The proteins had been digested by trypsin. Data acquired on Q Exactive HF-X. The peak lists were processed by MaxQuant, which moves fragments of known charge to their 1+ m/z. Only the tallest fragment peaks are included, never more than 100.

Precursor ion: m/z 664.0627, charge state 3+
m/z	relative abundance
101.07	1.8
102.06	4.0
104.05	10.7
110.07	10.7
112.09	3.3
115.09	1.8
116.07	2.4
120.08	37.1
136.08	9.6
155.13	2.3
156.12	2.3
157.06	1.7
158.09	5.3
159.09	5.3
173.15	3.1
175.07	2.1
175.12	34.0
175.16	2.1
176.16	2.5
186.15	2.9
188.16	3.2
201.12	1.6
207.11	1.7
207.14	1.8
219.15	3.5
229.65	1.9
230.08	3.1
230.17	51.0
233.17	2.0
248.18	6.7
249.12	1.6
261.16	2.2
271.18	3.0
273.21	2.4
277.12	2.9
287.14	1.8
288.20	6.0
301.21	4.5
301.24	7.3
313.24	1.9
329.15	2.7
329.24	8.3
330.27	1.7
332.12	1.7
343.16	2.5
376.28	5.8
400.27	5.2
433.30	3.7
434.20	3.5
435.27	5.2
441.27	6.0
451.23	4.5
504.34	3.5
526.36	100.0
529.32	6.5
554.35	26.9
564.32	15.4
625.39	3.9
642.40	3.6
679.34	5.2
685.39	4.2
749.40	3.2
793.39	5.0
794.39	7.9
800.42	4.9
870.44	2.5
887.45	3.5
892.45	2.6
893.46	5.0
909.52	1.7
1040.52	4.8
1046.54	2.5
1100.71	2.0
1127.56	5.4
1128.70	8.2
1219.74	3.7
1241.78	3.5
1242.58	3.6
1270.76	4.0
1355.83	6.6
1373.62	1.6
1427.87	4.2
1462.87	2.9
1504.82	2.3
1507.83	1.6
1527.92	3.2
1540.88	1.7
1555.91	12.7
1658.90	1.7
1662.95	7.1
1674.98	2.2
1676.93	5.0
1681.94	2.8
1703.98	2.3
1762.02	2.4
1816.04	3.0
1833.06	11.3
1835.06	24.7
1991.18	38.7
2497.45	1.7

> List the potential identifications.
  [+229.1629]-VAELEK[+229.1629]INAEFLR [firm, 99%]

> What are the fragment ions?
102.06,immonium E
112.09,immonium R-NH3
120.08,immonium F
158.09,y1-NH3
175.12,y1
230.17,tag ion
271.18,y2-NH3
288.20,y2
301.24,a1
329.24,b1
400.27,b2
435.27,y3
529.32,b3
564.32,y4
642.40,b4
749.40,y6
1100.71,a6
1128.70,b6
1219.74,y8
1241.78,b7
1355.83,b8
1527.92,a10
1555.91,b10

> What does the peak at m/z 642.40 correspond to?
mz=642.40; ion=b4; description=the first 4 residues (VAEL), charge 1+

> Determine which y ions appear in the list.
y1, y2, y3, y4, y6 and y8.

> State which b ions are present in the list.
b1, b2, b3, b4, b6, b7, b8 and b10.

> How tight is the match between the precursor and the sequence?
Taking 664.0628 as the calculated m/z, the error equals -0.1 ppm.